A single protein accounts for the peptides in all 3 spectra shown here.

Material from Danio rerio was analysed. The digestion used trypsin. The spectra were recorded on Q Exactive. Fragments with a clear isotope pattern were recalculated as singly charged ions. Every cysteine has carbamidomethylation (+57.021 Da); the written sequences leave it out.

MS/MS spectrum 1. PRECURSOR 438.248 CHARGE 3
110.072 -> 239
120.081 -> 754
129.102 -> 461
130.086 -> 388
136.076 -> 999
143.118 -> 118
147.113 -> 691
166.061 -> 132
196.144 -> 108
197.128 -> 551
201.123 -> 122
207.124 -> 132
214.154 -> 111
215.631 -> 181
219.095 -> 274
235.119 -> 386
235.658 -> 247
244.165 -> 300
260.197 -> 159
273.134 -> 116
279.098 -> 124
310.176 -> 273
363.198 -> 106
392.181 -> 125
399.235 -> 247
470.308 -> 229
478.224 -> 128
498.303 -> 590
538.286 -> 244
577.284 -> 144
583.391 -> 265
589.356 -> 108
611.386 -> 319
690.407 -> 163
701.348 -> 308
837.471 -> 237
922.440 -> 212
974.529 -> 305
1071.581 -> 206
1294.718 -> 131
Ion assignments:
y1	147.113
y2	260.197
y5	589.356
y6	690.407
y7	837.471
y8	974.529
y9	1071.581
y1-H2O	129.102
y1-NH3	130.086
b8-H2O	922.440
a2	214.154
Imm-H	110.072
Imm-F	120.081
Possible peptides:
1) QLPHFTSELIK (99%)

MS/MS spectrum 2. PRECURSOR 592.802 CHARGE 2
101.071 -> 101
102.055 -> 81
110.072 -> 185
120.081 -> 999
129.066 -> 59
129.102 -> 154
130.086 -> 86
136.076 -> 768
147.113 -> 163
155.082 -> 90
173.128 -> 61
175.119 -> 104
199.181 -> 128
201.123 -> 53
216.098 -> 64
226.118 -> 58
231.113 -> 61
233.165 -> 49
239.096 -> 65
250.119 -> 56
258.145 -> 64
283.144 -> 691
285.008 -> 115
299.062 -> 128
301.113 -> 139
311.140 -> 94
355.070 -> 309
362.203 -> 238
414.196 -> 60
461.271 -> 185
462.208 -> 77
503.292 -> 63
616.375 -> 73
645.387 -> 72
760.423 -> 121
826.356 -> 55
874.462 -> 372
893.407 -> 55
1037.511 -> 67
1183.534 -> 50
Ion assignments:
y1	147.113
y3	362.203
y4	461.271
y6	645.387
y7	760.423
y8	874.462
y9	1037.511
b2	311.140
y1-H2O	129.102
y1-NH3	130.086
y2-NH3	258.145
b8-NH3	893.407
a2	283.144
int. SQ	216.098
int. NDA	301.113
int. NDAI	414.196
Imm-Q	101.071
Imm-F	120.081
Imm-Y	136.076
Possible peptides:
1) FYNDAIVSQK (99%)

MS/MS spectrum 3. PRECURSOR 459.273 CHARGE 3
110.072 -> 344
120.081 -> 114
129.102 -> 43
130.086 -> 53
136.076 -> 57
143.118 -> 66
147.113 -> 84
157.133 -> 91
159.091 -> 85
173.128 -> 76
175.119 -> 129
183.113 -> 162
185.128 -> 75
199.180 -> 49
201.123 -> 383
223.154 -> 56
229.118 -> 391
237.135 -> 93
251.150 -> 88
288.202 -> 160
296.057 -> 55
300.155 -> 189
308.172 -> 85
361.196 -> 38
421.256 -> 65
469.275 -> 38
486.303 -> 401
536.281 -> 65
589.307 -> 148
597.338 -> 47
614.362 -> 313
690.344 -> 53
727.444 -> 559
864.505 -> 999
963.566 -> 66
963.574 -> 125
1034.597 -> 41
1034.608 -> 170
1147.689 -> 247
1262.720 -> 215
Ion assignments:
y1	175.119
y4	486.303
y5	614.362
y6	727.444
y7	864.505
y8	963.574
y9	1034.608
y10	1147.689
y11	1262.720
b2	229.118
y4-NH3	469.275
y5-NH3	597.338
a2	201.123
int. LA-CO	157.133
int. LA	185.128
int. HL-CO	223.154
int. VH	237.135
int. HL	251.150
int. DLA	300.155
int. AVH	308.172
int. LAVH	421.256
Imm-H	110.072
Possible peptides:
1) LDLAVHLQPITR (99%)

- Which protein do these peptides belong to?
  Activating signal cointegrator 1 complex subunit 3 (snrnp200, B0S754).